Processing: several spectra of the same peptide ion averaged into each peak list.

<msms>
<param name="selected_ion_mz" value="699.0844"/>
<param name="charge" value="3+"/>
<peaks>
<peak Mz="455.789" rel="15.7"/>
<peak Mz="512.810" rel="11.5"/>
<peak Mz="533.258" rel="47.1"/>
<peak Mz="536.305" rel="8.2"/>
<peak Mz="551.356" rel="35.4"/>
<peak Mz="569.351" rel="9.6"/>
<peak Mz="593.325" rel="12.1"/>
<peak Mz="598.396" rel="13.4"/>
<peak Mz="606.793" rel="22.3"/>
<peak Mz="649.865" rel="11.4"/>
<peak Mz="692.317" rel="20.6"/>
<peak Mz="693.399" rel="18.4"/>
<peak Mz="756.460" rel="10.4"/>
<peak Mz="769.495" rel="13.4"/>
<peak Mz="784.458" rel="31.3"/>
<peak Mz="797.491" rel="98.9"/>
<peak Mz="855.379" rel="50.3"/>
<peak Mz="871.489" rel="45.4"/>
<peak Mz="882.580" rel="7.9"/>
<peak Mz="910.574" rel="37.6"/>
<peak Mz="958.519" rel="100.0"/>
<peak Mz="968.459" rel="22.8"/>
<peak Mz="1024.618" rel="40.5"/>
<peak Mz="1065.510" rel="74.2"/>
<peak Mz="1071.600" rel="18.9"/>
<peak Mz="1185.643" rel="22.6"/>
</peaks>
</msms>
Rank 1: RIPALFVINISSGEVRPVK
Certainty: 90%
Modified residues: none | Explained intensity: 69% | Order not fixed by the main ion series: R1-L5, F6-V7, G13-E14, V15-K19
Matched peaks: 455.789 (b8++) | 512.810 (b9++) | 536.305 (y10++) | 551.356 (b5) | 569.351 (b10++) | 593.325 (y11++) | 598.396 (y5) | 649.865 (y12++) | 693.399 (parent-NH3+++) | 769.495 (a7) | 784.458 (y7) | 797.491 (b7) | 871.489 (y8) | 882.580 (a8) | 910.574 (b8) | 958.519 (y9) | 1024.618 (b9) | 1071.600 (y10) | 1185.643 (y11)

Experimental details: The sample is from Zea mays. Fragmentation: CID.